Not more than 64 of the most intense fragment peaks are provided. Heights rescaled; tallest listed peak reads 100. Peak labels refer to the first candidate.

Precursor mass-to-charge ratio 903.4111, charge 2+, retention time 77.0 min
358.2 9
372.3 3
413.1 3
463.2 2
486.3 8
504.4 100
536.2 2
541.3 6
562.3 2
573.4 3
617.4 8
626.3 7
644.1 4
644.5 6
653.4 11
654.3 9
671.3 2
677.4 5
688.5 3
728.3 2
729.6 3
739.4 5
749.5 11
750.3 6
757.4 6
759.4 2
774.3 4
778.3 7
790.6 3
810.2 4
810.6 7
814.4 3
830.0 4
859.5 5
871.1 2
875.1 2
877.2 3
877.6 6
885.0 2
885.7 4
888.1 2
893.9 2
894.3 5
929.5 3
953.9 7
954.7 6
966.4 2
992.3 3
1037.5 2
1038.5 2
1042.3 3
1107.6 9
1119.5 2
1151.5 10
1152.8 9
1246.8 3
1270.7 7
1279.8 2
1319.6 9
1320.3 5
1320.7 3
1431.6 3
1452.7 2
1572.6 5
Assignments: y5 562.3, y6 +D 677.4, y7 +I 790.6, y8 +S 877.6, y10 +DD 1107.6, y11 +Y 1270.7, y14²⁺ +MFA 810.6, b5 536.2, b7 +YD 814.4, b8 +D 929.5, b14 1572.6
Shortlist:
1. ADMFAYDDSIDKTVSK (confidence 0.90)
Theoretical neutral mass: 1804.8189 Da | Precursor mass error: -6.2 ppm | Share of listed intensity explained: 13% | Backbone bonds with an ion: 9 of 15 | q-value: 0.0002 | From protein: phosphoglucomutase (alpha-D-glucose-1,6-bisphosphate-dependent) (AB1Y20_004914, A0AB34J0L0) | Organism: Prymnesium parvum | Measured neutral mass: 1804.808 Da

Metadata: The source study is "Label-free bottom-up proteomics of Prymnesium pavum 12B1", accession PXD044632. This one is from Prymnesium parvum. The sample: strain: 12B1; material: lyophilized cell pellet; extract: tryptic peptides (urea/SDS lysate). The digestion used trypsin. Fragmentation was carried out by CID, with Orbitrap Fusion as the instrument. Low-resolution MS/MS; allow 0.5 m/z on fragment masses.